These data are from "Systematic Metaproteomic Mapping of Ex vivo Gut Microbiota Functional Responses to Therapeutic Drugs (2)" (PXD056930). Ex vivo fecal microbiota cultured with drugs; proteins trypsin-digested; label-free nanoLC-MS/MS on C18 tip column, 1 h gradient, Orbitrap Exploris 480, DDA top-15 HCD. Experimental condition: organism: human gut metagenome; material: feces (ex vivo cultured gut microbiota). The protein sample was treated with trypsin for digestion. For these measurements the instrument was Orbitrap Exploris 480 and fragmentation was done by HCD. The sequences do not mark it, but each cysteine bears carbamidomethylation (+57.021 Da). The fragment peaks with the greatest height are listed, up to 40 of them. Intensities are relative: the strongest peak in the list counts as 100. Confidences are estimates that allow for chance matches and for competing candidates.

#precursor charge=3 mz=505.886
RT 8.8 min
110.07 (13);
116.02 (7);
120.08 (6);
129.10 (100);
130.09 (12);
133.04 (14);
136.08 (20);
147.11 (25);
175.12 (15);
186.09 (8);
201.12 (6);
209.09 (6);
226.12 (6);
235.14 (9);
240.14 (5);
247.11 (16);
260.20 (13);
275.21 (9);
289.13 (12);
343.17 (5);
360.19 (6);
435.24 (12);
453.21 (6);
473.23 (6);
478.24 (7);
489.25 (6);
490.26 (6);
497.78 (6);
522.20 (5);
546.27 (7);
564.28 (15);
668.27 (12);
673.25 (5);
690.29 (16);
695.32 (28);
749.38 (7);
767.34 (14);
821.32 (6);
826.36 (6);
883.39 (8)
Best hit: KQTDCGMMECKK [0.99]
Chemical formula: C58H102N18O21S4
Calculated monoisotopic mass: 1514.6350 Da
Matched intensity: 57%
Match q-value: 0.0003
Interpreted peaks:
110.07 (13) (n/a);
116.02 (7) (n/a);
120.08 (6) (b2-H2O 2+);
129.10 (100) (y1-H2O);
130.09 (12) (y1-NH3);
133.04 (14) (C(cam) immonium);
136.08 (20) (n/a);
147.11 (25) (y1);
175.12 (15) (n/a);
186.09 (8) (n/a);
201.12 (6) (n/a);
209.09 (6) (n/a);
226.12 (6) (n/a);
235.14 (9) (n/a);
240.14 (5) (b2-NH3);
247.11 (16) (n/a);
260.20 (13) (n/a);
275.21 (9) (y2);
289.13 (12) (n/a);
343.17 (5) (n/a);
360.19 (6) (n/a);
435.24 (12) (y3);
453.21 (6) (n/a);
473.23 (6) (b4);
478.24 (7) (n/a);
489.25 (6) (n/a);
490.26 (6) (n/a);
497.78 (6) (n/a);
522.20 (5) (y8 2+);
546.27 (7) (y4-H2O);
564.28 (15) (y4);
668.27 (12) (n/a);
673.25 (5) (n/a);
690.29 (16) (b6);
695.32 (28) (y5);
749.38 (7) (n/a);
767.34 (14) (n/a);
821.32 (6) (b7);
826.36 (6) (y6);
883.39 (8) (y7)